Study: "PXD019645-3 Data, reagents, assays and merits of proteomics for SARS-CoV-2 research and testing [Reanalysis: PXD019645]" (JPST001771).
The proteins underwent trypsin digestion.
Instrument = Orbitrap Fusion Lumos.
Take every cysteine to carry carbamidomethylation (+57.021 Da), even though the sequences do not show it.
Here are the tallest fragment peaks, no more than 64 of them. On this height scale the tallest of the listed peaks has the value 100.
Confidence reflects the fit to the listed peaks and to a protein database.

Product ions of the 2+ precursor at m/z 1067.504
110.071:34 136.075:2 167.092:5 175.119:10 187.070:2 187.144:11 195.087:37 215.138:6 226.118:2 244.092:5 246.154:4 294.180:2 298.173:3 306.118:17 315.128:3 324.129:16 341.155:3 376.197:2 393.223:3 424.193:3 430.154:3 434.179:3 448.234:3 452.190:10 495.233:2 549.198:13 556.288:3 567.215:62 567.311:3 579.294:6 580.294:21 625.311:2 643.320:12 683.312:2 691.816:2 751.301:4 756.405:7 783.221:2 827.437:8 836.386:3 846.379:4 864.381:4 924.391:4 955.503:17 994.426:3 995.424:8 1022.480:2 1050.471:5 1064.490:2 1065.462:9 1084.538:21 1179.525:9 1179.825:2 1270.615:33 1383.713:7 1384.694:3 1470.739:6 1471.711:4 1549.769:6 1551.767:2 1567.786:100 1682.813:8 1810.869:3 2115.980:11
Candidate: HGEQDPSLWEQALSYFAR
ID confidence: 0.99
Elemental formula: C96H136N26O30; Calculated monoisotopic mass: 2132.9916 Da; Bonds covered: 16 of 17; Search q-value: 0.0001; Order taken from the database: H1-G2
Fragment matches: 175.119 is y1; 246.154 is y2; 393.223 is y3; 556.288 is y4; 643.320 is y5; 756.405 is y6; 827.437 is y7; 955.503 is y8; 1084.538 is y9; 1270.615 is y10; 1383.713 is y11; 1470.739 is y12; 1567.786 is y13; 1682.813 is y14; 1810.869 is y15; 195.087 is b2; 324.129 is b3; 452.190 is b4; 567.215 is b5; 751.301 is b7; 864.381 is b8; 1050.471 is b9; 1179.525 is b10; 376.197 is y3-NH3; 625.311 is y5-H2O; 1549.769 is y13-H2O; 306.118 is b3-H2O; 434.179 is b4-H2O; 549.198 is b5-H2O; 846.379 is b8-H2O; 167.092 is a2; 424.193 is a4; 836.386 is a8; 187.070 is internal GE; 244.092 is internal QD; 298.173 is internal PSL; 315.128 is internal GEQ; 430.154 is internal GEQD; 110.071 is immonium H; 136.075 is immonium Y